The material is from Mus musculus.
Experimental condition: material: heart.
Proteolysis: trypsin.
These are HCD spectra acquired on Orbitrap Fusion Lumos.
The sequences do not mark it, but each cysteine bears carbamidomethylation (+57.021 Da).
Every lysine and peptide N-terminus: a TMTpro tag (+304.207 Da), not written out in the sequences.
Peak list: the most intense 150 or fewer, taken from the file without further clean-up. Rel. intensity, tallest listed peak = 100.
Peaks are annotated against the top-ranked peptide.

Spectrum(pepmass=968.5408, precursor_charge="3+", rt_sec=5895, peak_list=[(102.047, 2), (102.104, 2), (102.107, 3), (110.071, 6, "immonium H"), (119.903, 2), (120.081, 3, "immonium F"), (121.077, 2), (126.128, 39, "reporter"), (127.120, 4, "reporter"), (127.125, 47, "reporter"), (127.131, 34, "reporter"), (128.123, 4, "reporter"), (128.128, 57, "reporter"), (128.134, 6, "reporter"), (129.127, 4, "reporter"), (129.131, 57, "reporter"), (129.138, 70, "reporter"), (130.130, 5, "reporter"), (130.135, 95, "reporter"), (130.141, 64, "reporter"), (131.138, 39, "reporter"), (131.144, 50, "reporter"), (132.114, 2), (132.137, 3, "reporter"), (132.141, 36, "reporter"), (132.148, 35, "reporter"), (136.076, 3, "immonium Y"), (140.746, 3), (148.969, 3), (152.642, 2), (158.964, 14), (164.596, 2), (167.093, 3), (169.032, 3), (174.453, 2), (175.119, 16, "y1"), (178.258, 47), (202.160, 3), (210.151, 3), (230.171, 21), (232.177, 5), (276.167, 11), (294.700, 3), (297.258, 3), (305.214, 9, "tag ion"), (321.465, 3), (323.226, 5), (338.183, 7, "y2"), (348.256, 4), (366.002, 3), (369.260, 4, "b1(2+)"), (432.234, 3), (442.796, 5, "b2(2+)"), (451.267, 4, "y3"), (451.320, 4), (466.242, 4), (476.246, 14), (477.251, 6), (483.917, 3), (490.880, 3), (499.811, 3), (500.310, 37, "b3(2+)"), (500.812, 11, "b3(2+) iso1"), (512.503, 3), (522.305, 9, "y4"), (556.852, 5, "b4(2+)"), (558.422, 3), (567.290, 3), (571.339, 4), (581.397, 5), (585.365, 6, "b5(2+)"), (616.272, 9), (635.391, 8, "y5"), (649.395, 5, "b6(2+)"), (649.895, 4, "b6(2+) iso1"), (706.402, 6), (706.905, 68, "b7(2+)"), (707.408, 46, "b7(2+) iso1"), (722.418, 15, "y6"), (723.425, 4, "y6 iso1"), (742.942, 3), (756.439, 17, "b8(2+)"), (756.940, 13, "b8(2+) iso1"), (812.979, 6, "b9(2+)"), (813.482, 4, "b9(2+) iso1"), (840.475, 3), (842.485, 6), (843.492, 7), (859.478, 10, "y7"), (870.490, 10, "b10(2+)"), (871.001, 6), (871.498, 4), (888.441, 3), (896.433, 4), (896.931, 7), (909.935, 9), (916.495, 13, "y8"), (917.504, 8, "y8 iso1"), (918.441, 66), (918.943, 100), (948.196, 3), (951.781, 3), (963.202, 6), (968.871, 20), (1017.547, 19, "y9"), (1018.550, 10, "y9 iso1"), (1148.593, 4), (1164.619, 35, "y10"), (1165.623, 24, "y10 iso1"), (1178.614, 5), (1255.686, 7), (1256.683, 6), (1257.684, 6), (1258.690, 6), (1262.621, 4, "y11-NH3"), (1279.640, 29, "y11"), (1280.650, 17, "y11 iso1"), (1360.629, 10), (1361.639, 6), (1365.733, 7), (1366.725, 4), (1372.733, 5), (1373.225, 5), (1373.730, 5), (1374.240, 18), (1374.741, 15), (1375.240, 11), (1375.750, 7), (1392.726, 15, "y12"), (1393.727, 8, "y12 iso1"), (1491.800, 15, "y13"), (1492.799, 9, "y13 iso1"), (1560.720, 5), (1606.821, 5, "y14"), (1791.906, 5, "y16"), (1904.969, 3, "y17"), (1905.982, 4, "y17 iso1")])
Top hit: KFDLGQDVIDFTGHSLALYR
Match confidence: very strong
Next best: none close
Mods: only the fixed ones
Elemental formula: C121[13C]14H209N29[15N]4O37
Precursor error: +5.8 ppm
Share of listed intensity explained: 66%
Bonds covered: 19 of 19
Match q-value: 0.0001
Protein match: Rab GDP dissociation inhibitor beta (Gdi2, Q61598)
Residues: 174-193
Protein's organism: Mus musculus
Neutral mass: 2902.601 Da
Order not shown by the fragments: none